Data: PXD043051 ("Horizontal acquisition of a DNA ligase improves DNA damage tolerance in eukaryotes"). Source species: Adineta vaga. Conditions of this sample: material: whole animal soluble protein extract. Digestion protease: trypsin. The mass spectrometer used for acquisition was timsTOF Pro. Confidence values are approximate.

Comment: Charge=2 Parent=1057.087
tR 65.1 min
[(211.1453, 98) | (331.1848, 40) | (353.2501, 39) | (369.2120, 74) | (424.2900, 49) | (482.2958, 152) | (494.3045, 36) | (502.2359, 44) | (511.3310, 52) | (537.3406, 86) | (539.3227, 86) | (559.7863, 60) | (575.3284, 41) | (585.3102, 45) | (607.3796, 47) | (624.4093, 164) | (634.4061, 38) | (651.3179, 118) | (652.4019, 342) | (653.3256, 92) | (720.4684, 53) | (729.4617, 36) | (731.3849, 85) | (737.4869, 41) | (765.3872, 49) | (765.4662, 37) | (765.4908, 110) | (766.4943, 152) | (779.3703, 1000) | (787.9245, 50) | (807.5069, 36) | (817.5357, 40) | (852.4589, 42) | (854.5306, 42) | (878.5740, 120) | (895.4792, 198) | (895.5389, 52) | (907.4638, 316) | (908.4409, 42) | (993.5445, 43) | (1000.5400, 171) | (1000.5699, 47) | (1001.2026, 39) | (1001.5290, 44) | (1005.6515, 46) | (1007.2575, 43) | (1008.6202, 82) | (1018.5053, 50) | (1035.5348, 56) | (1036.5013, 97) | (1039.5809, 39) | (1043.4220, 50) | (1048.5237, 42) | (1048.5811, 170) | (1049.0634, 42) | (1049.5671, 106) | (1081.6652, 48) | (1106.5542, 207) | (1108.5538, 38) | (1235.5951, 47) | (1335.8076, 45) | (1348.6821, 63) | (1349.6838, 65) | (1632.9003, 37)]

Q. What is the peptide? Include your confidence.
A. IPLSAGLLLEAQKPGTYGER (99%)

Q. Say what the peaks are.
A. b2 211.1453; internal-PLSA 369.2120; b5 482.2958; b6 539.3227; a7 624.4093; b7 652.4019; y13^2 731.3849; a8 737.4869; b8 765.4908; y7 779.3703; y14^2 787.9245; b9 878.5740; y17^2 895.4792; y8 907.4638; y19^2 1000.5400; y9-17 1018.5053; y9 1035.5348; precursor-17^2 1048.5811; y10 1106.5542; y11 1235.5951; y12 1348.6821; y12+i 1349.6838

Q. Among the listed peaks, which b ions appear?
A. b2, b5, b6, b7, b8 and b9.